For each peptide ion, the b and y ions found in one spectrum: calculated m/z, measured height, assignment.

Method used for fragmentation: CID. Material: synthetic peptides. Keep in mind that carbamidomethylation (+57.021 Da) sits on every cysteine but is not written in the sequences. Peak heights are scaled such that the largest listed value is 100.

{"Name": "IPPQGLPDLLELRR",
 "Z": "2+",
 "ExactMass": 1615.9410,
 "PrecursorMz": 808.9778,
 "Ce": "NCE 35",
 "mass": [331.2201, 436.2554, 444.3041, 493.2769, 506.3009, 562.8430, 573.3467, 591.3537, 606.3610, 655.3830, 686.4308, 703.9094, 721.9219, 752.4357, 799.5148, 818.4407, 914.5418, 931.5247, 1011.5945, 1124.6786, 1173.6514, 1181.7001, 1309.7587, 1406.8114, 1442.8365],
 "abundance": [1, 2, 9, 16, 2, 1, 2, 4, 19, 3, 3, 60, 3, 82, 100, 15, 2, 2, 13, 1, 7, 3, 5, 13, 11],
 "ann": ["y2", "b4", "y3", "b5", "y8^2", "y9^2", "y4", "y10^2", "b6", "y11^2", "y5", "y12^2", "b13^2", "y13^2", "y6", "b8", "y7", "b9", "y8", "y9", "b11", "y10", "y11", "y12", "b13"]}

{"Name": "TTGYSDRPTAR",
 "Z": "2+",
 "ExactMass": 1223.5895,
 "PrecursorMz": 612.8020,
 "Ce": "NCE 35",
 "mass": [175.1190, 203.1026, 246.1561, 260.1241, 300.6824, 347.2037, 358.1959, 401.7119, 423.1874, 444.2565, 483.2436, 490.2276, 510.2195, 511.7543, 562.2782, 600.3576, 625.2464, 715.3846, 781.3475, 802.4166, 979.4479, 1022.5014, 1050.4851],
 "abundance": [7, 5, 2, 3, 100, 2, 4, 3, 6, 63, 4, 2, 1, 15, 7, 63, 9, 2, 28, 2, 4, 8, 22],
 "ann": ["y1", "b2", "y2", "b3", "y5^2", "y3", "y6^2", "y7^2", "b4", "y4", "y8^2", "b9^2", "b5", "y9^2", "y10^2", "y5", "b6", "y6", "b7", "y7", "b9", "y9", "b10"]}

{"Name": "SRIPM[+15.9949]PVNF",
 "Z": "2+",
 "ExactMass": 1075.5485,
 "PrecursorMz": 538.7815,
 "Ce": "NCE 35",
 "mass": [166.0863, 227.6423, 244.1404, 280.1292, 349.6863, 357.2245, 399.2206, 454.2773, 456.2420, 476.2504, 495.2655, 601.3126, 623.2858, 698.3654, 720.3385, 797.4338, 833.4226, 911.4767],
 "abundance": [7, 1, 5, 31, 1, 19, 21, 2, 100, 76, 2, 85, 2, 1, 20, 68, 3, 15],
 "ann": ["y1", "b4^2", "b2", "y2", "b6^2", "b3", "b7^2", "b4", "b8^2", "y4", "y8^2", "b5", "y5", "b6", "y6", "b7", "y7", "b8"]}

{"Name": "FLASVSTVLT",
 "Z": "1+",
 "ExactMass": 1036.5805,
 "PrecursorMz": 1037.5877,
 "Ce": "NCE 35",
 "mass": [332.1969, 419.2289, 518.2973, 520.2977, 605.3293, 619.3661, 706.3981, 777.4352, 805.4454, 890.5193, 918.5295],
 "abundance": [3, 1, 13, 4, 5, 10, 19, 27, 90, 10, 100],
 "ann": ["b3", "b4", "b5", "y5", "b6", "y6", "y7", "y8", "b8", "y9", "b9"]}

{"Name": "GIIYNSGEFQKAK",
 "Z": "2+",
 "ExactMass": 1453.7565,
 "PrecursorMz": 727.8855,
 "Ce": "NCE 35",
 "mass": [218.1499, 284.1969, 346.2449, 375.7109, 404.2216, 447.2602, 474.3035, 504.7591, 561.3031, 586.2908, 621.3719, 642.8328, 648.3351, 654.8328, 699.3748, 705.3566, 750.4145, 807.4359, 834.3992, 894.4680, 981.4677, 1008.5109, 1109.5262, 1171.5742, 1237.6212, 1284.6583, 1308.6583],
 "abundance": [5, 22, 9, 1, 2, 7, 7, 12, 3, 84, 29, 100, 6, 5, 5, 4, 9, 43, 3, 61, 3, 88, 7, 67, 7, 11, 19],
 "ann": ["y2", "b3", "y3", "y6^2", "y7^2", "b4", "y4", "y9^2", "b5", "y10^2", "y5", "y11^2", "b6", "b12^2", "y12^2", "b7", "y6", "y7", "b8", "y8", "b9", "y9", "b10", "y10", "b11", "y11", "b12"]}

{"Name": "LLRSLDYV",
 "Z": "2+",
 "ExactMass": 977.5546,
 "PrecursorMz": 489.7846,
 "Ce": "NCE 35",
 "mass": [227.1754, 235.6579, 281.1496, 349.7134, 376.7005, 383.2765, 396.1765, 431.2451, 433.2425, 470.3085, 583.3926, 596.2926, 698.4196, 752.3937, 861.4828, 865.4778],
 "abundance": [9, 1, 32, 2, 2, 13, 6, 100, 2, 2, 19, 5, 53, 27, 72, 2],
 "ann": ["b2", "b4^2", "y2", "b6^2", "y6^2", "b3", "y3", "b7^2", "y7^2", "b4", "b5", "y5", "b6", "y6", "b7", "y7"]}